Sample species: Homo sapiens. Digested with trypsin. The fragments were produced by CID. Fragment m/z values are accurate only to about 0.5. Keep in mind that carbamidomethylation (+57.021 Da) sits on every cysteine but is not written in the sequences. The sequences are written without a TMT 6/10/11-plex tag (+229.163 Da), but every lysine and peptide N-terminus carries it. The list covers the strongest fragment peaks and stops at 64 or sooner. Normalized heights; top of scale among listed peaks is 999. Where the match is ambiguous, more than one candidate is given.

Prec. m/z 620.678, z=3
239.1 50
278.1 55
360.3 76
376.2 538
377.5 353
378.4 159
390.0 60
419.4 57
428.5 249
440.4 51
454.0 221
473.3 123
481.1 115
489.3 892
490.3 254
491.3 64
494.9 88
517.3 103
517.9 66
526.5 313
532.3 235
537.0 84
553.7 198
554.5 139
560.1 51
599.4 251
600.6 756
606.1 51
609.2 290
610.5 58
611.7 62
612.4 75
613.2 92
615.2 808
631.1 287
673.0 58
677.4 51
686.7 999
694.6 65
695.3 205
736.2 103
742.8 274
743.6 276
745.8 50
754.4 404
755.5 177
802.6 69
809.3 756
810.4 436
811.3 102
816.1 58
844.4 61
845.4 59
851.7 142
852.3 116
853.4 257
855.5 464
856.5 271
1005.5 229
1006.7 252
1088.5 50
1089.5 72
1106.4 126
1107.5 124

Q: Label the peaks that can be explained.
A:
- 376.2: y1
- 489.3: y2
- 754.4: y4
- 855.5: y5
- 428.5: y5++
- 526.5: y7++
- 736.2: y11++
- 532.3: b3
- 695.3: b4
- 809.3: b5
- 454.0: b6++
- 1005.5: b7
- 1106.4: b8
- 553.7: b8++
- 686.7: b10++
- 742.8: b11++
- 599.4: y3-H2O
- 517.3: y7-H2O++
- 1088.5: b8-H2O
- 1089.5: b8-NH3
- 490.3: y2 M+1
- 755.5: y4 M+1
- 810.4: b5 M+1
- 856.5: y5 M+1

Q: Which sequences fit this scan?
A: CAAYNPVTHQLK (confident)